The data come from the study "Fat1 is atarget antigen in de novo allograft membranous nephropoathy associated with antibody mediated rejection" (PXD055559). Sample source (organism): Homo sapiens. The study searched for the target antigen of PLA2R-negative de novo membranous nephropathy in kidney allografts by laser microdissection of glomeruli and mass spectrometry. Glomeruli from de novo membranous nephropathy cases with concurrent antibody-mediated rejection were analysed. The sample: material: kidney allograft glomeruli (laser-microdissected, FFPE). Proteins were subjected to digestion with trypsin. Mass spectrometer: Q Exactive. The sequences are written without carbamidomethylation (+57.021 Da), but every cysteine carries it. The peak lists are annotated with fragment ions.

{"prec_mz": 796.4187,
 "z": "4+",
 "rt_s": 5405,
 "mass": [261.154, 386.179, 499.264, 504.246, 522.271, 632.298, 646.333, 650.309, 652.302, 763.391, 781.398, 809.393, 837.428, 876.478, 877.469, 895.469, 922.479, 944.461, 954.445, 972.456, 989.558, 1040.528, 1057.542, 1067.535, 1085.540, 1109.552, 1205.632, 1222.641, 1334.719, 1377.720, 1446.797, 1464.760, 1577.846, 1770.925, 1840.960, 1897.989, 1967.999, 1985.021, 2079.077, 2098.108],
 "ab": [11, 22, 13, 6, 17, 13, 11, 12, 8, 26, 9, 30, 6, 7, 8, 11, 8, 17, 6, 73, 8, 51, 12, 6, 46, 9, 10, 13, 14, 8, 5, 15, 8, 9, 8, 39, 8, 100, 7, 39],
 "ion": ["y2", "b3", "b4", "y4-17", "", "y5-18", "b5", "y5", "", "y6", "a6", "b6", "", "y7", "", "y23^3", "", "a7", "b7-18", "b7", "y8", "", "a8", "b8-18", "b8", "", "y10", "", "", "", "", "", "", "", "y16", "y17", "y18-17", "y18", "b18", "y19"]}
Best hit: TFHIFYYLLSGAGEHLKTDLLLEPYNK (confidence 0.99)
PTMs: none
Formula: C152H224N34O41
Calculated monoisotopic mass: 3181.6488 Da
Bonds covered: 16 of 26
Source protein: Myosin-9 (MYH9, P35579)
Protein's organism: Homo sapiens
Precursor neutral mass: 3181.646 Da